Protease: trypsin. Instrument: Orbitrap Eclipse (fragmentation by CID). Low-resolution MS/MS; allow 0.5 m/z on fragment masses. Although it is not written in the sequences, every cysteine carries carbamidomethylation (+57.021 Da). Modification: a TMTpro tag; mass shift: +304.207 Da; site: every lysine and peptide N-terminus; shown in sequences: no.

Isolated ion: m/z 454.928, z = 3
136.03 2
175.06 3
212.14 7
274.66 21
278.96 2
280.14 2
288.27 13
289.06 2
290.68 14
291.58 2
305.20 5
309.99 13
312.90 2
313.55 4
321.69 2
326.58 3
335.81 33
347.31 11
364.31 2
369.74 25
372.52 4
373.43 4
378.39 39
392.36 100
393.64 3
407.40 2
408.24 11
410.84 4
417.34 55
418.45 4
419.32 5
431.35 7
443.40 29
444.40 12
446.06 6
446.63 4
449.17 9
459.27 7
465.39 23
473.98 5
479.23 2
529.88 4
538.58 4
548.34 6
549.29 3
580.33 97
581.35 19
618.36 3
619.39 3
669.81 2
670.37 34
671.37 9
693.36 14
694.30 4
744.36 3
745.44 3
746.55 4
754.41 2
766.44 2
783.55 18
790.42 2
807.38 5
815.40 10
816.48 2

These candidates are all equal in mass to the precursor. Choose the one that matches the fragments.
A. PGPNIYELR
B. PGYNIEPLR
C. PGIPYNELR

Selected: A, PGPNIYELR. Count of matched b and y ions: 11 for A, 3 for B and 7 for C.

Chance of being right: 0.99
Peak identities: 136.03 = Y immonium, 175.06 = y1, 288.27 = y2, 290.68 = y4^2, 335.81 = b4^2, 347.31 = y5^2, 392.36 = b5^2, 417.34 = y3, 418.45 = y3 13C, 431.35 = a2, 449.17 = p-H2O^3, 459.27 = b2, 580.33 = y4, 581.35 = y4 13C, 670.37 = b4, 671.37 = b4 13C, 693.36 = y5, 694.30 = y5 13C, 766.44 = b5-NH3, 783.55 = b5, 807.38 = y6